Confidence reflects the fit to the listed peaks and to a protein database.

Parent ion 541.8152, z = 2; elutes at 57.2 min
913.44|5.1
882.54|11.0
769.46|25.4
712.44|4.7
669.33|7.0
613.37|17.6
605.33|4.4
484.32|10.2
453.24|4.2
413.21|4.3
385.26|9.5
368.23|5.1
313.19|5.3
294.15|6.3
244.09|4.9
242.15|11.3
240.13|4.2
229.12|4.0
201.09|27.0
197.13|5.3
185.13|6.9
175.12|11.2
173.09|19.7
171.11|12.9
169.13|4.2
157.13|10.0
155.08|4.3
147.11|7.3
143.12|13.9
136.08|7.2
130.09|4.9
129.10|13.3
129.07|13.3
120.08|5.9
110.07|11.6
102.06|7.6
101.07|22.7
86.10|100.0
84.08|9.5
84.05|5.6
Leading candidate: AELGVEVPLR
Estimated probability: 99%
Could also be: none close
Monoisotopic mass: 1081.6132 Da
Error: +2.5 ppm
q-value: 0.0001
Protein match: Non-ribosomal peptide synthetase/polyketide synthase (MXAN_3779, Q1D5W2)
Organism: Myxococcus xanthus
Order not shown by the fragments: A1-E2, P8-L9
Matched peaks:
913.44|5.1 <?>
882.54|11.0 <y8>
769.46|25.4 <y7>
712.44|4.7 <y6>
669.33|7.0 <?>
613.37|17.6 <y5>
605.33|4.4 <?>
484.32|10.2 <y4>
453.24|4.2 <?>
413.21|4.3 <?>
385.26|9.5 <y3>
368.23|5.1 <y3-17>
313.19|5.3 <?>
294.15|6.3 <?>
244.09|4.9 <?>
242.15|11.3 <?>
240.13|4.2 <?>
229.12|4.0 <internal VE>
201.09|27.0 <b2>
197.13|5.3 <internal VP>
185.13|6.9 <?>
175.12|11.2 <y1>
173.09|19.7 <a2>
171.11|12.9 <internal LG>
169.13|4.2 <internal VP-28>
157.13|10.0 <?>
155.08|4.3 <?>
147.11|7.3 <?>
143.12|13.9 <internal LG-28>
136.08|7.2 <?>
130.09|4.9 <?>
129.10|13.3 <?>
129.07|13.3 <?>
120.08|5.9 <?>
110.07|11.6 <?>
102.06|7.6 <immonium E>
101.07|22.7 <?>
86.10|100.0 <immonium L/I>
84.08|9.5 <?>
84.05|5.6 <immonium E-18>

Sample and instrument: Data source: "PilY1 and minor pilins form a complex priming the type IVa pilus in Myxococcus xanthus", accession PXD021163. organism=Myxococcus xanthus DK 1622. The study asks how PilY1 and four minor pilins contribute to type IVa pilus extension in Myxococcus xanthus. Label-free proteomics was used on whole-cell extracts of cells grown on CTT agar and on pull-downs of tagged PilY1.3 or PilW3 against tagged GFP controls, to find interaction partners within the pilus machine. Sample conditions: strain: DK1622 derivative. Digestion of the proteins employed trypsin. The experiment used Q Exactive as its mass spectrometer.